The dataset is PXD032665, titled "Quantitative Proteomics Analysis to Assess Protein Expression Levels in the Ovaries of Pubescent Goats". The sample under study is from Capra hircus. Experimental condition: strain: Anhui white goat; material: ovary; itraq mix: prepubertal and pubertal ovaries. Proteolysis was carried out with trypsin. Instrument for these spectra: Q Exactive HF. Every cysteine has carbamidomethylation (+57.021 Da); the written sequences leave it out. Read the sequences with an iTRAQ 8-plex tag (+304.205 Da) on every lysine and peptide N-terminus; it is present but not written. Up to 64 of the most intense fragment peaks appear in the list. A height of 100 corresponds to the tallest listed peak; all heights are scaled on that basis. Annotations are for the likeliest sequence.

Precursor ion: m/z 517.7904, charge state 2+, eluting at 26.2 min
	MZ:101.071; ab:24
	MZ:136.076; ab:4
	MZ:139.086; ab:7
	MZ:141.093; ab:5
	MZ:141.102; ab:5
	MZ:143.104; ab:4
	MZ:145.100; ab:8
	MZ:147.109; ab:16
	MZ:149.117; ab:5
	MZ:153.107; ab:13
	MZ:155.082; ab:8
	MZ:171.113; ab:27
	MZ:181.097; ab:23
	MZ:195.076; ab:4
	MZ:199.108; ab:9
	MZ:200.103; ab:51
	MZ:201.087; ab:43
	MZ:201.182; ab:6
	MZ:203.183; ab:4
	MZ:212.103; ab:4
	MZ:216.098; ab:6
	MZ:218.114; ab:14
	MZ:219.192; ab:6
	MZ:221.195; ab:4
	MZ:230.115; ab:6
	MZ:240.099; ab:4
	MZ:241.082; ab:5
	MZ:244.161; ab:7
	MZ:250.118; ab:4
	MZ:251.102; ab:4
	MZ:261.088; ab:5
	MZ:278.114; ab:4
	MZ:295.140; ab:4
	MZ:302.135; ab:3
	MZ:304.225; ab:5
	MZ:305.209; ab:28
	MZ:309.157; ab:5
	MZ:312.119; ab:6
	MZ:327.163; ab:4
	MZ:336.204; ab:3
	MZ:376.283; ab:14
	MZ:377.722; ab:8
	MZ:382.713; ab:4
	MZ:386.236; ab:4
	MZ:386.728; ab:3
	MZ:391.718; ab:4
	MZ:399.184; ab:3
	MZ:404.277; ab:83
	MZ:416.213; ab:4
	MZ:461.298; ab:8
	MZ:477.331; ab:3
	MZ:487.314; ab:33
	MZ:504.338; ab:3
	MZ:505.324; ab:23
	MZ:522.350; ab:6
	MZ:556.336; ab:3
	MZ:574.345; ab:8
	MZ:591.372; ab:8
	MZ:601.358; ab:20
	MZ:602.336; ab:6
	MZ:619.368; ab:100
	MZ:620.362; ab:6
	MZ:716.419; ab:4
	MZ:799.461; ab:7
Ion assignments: y2 +QA 218.11 | y4 +PT 416.21 | b1 +V 404.28 | b2 +T 505.32 | b3 +N 619.37 | b4 +P 716.42 | y2-H2O 200.10 | y2-NH3 201.09 | y3-NH3 302.14 | y4-NH3 399.18 | b2-H2O 487.31 | b3-H2O 601.36 | b3-NH3 602.34 | b5-H2O 799.46 | a1 376.28 | a2 477.33 | a3 591.37 | int(PT-CO) 171.11 | int(PT-H2O) 181.10 | int(PT) 199.11 | int(NP) 212.10 | int(TN) 216.10 | int(PTQ) 327.16 | imm Q 101.07 | cleaved tag 305.21
Interpretation: VTNPTQA
Confidence: 0.95
Elemental formula: C37[13C]7H75N12[15N]O15 | Theoretical neutral mass: 1033.5711 Da | Precursor error: -4.7 ppm | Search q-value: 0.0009 | Residues the ladder does not order: Q6-A7